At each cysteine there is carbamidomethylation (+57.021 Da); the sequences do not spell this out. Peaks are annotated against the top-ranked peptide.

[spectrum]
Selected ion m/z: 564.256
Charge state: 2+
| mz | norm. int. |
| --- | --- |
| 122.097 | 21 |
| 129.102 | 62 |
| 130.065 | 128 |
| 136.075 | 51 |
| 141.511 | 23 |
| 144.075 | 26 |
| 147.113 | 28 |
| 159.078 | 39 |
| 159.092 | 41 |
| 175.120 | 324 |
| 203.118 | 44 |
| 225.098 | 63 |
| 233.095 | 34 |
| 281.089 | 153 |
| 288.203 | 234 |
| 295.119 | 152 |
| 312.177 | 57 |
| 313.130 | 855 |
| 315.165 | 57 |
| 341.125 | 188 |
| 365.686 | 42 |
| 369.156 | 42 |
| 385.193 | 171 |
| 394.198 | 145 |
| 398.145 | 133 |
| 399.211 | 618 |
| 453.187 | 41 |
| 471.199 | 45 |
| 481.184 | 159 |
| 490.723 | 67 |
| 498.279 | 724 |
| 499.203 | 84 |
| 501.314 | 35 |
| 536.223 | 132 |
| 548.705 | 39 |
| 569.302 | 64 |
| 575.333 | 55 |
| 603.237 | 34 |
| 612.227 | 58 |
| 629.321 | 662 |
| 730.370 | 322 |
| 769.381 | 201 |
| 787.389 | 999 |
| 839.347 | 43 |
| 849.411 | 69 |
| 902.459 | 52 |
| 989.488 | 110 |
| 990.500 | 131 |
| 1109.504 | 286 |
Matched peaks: 175.120 (y1 +R), 312.177 (y2 +H), 399.211 (y3 +S), 498.279 (y4 +V), 629.321 (y5 +M), 315.165 (y5²⁺), 730.370 (y6 +T), 365.686 (y6²⁺), 787.389 (y7 +G), 394.198 (y7²⁺), 341.125 (b3 +N(-17.03)GW), 398.145 (b4 +G), 769.381 (y7-H2O), 385.193 (y7-H2O²⁺), 481.184 (b5-H2O), 612.227 (b6-H2O), 313.130 (a3), 159.078 (internal-GT), 225.098 (internal-SH), 233.095 (internal-TM), 159.092 (immonium W)
Peptide: N(-17.03)GWGTMVSHR
ID confidence: 0.70
Also possible: anything else (prob. 0.30)
Neutral mass: 1126.497 Da

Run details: Organisms in this study: Spodoptera frugiperda and Trichoplusia ni. Recorded for this sample: strain: High Five; material: cells; extract: tryptic peptides, high pH reversed-phase prefractionated; method: MaxQuant Andromeda peak list, HCD FTMS. The protease here was trypsin. Processing: isotope clusters collapsed and converted to charge 1; other peaks left as measured.